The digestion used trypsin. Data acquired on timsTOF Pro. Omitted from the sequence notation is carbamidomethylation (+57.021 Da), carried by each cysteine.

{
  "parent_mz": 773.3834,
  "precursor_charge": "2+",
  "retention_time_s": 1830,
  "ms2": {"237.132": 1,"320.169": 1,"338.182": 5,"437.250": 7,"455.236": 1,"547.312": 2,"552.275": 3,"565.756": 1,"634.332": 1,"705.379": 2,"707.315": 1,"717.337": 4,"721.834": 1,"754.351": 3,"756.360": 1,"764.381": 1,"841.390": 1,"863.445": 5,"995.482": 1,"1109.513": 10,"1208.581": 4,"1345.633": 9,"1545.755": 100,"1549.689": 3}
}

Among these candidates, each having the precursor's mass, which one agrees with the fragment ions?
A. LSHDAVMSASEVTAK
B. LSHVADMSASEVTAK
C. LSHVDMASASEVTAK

C, LSHVDMASASEVTAK. b and y ions matched to peaks: 8 for A, 10 for B and 12 for C.

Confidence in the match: almost certain, 99%
Fragment ions: 547.31 -> y5, 634.33 -> y6, 705.38 -> y7, 863.45 -> y9, 1109.51 -> y11, 1208.58 -> y12, 1345.63 -> y13, 338.18 -> b3, 437.25 -> b4, 552.28 -> b5, 754.35 -> b7, 841.39 -> b8, 320.17 -> b3-H2O, 764.38 -> precursor-H2O²⁺, 1545.76 -> precursor